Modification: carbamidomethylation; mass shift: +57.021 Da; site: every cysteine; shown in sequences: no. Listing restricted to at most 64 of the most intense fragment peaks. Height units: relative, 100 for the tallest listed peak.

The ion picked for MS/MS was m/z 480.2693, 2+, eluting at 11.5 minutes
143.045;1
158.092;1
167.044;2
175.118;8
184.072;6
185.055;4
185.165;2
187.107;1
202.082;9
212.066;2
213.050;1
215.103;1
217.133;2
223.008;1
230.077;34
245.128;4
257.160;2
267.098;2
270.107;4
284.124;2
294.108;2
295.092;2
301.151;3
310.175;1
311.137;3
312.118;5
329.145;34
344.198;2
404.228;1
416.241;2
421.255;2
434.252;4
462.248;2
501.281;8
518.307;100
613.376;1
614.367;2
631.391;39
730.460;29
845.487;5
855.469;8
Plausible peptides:
1. NDVIPFVR [99%]
Precursor error: +0.4 ppm | Matched intensity: 87% | Bond coverage: 6 of 7 | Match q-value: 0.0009 | Order taken from the database: F6-V7
Marked peaks:
143.045;1 n/a
158.092;1 y1-NH3
167.044;2 n/a
175.118;8 y1
184.072;6 n/a
185.055;4 n/a
185.165;2 n/a
187.107;1 int. DV-CO
202.082;9 a2
212.066;2 b2-H2O
213.050;1 b2-NH3
215.103;1 int. DV
217.133;2 int. PF-CO
223.008;1 n/a
230.077;34 b2
245.128;4 int. PF
257.160;2 y2-NH3
267.098;2 n/a
270.107;4 n/a
284.124;2 n/a
294.108;2 n/a
295.092;2 n/a
301.151;3 a3
310.175;1 n/a
311.137;3 b3-H2O
312.118;5 b3-NH3
329.145;34 b3
344.198;2 int. PFV
404.228;1 y3-NH3
416.241;2 n/a
421.255;2 y3
434.252;4 n/a
462.248;2 n/a
501.281;8 y4-NH3
518.307;100 y4
613.376;1 n/a
614.367;2 y5-NH3
631.391;39 y5
730.460;29 y6
845.487;5 y7
855.469;8 n/a

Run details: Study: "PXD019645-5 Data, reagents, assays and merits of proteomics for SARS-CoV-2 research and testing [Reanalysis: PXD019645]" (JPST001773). Cell lysate digested and fractionated offline (about 48 fractions); fractions analysed by LC-MS/MS on an Orbitrap Fusion Lumos, processed with MaxQuant. Digest: trypsin. Instrument = Orbitrap Fusion Lumos.